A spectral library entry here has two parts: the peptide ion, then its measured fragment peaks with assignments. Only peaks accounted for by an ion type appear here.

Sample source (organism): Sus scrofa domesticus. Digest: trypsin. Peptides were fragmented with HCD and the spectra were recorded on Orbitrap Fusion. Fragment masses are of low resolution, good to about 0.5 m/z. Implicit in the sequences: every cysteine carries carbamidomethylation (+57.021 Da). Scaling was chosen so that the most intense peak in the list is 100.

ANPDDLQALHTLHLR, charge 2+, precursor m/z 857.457
175.12/26 [y(1)]
186.23/25 [b(2)]
425.32/30 [y(3)]
485.26/19 [a(5)]
521.43/19 [y(4)-NH3]
538.44/43 [y(4)]
601.59/20 [y(10)^2+]
639.59/35 [y(5)]
765.38/100 [y(13)^2+]
776.73/78 [y(6)]
777.65/20 [y(6) M+1]
889.84/50 [y(7)]
890.74/21 [y(7) M+1]
960.80/54 [y(8)]
961.73/30 [y(8) M+1]
1088.94/45 [y(9)]
1158.83/51 [b(11)-H2O]
1159.86/34 [b(11)-H2O M+1]
Assignment confidence: 99%